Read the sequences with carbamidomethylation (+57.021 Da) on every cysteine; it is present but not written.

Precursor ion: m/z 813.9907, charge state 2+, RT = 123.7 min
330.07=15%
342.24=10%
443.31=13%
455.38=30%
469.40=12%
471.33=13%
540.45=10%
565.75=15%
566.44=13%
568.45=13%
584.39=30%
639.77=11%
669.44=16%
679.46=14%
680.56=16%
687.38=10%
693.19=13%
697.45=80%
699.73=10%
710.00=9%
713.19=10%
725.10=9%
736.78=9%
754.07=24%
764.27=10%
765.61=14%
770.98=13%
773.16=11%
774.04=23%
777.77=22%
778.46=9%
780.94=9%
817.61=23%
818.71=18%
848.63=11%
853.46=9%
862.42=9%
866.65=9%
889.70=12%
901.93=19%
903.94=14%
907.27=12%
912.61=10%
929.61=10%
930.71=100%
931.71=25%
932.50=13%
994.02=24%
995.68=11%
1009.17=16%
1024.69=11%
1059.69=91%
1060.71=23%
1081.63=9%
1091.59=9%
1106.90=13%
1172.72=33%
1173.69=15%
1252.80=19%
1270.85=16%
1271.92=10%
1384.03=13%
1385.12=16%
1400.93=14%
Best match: ILDLLEIPYSILPK, probability 99%
Chemical formula: C79H131N15O21
Calculated mass: 1625.9644 Da
Error: +1.5 ppm
Bond coverage: 8 of 13
Species: Mesomycoplasma hyopneumoniae
Precursor neutral mass: 1625.967 Da
Residues whose order the peaks leave open: P8-I11, P13-K14
Identified fragments: b3 (342.24), b4 (455.38), a5 or y5-NH3 (540.45), b5 (568.45), a6 (669.44), b6-H2O (679.46), b6 (697.45), y7 (817.61), b8-H2O (889.70), y8-H2O (912.61), y8 (930.71), y8 M+1 (931.71), y9 (1059.69), y9 M+1 (1060.71), y10 (1172.72), y10 M+1 (1173.69), b11-H2O (1252.80), b11 (1270.85), b11 M+1 (1271.92), b12 (1384.03), y12 (1400.93)

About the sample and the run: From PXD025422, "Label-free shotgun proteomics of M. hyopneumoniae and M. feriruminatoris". The study's record names Mesomycoplasma hyopneumoniae 232 and Mycoplasma feriruminatoris. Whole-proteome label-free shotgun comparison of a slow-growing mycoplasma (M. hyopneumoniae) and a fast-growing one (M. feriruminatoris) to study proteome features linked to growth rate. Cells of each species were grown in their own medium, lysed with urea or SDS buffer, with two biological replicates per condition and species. Conditions of this sample: strain: 232; material: cells; medium: Hayflick medium without glucose with 0.5% sodium pyruvate; time: 48 h growth. Proteolytic enzyme: trypsin. The mass spectrometer used was LTQ Orbitrap Velos, with CID as the fragmentation method. Fragment tolerance: 0.5 m/z.